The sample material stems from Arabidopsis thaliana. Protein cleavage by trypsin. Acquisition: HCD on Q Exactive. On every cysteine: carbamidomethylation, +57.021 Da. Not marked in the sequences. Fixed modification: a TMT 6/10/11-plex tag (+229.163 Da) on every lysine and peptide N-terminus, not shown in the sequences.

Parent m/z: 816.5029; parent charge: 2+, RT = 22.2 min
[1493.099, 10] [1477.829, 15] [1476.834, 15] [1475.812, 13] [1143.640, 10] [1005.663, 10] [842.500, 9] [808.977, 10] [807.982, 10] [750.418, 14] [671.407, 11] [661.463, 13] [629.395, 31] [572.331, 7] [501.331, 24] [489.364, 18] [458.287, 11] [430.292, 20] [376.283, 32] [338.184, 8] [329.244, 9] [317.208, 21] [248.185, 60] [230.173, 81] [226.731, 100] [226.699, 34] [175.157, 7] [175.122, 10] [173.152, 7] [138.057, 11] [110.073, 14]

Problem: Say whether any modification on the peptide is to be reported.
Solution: Negative.

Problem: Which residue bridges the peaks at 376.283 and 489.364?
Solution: The two peaks differ by 113.081; this matches leucine or isoleucine (L/I), residue mass 113.084.

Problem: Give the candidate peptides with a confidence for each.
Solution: SIAQVNETALK (confidence 0.99)

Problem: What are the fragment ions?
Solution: tag ion 230.173; b1 317.208; y1 376.283; b2 430.292; y2 489.364; b3 501.331; b4 629.395; y4 661.463; parent-NH3 2+ 807.982; b6 842.500; b9 1143.640

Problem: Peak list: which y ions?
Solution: y1, y2 and y4.

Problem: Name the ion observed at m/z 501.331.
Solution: That peak, m/z 501.331, is b3: the first 3 residues (SIA), charge 1+.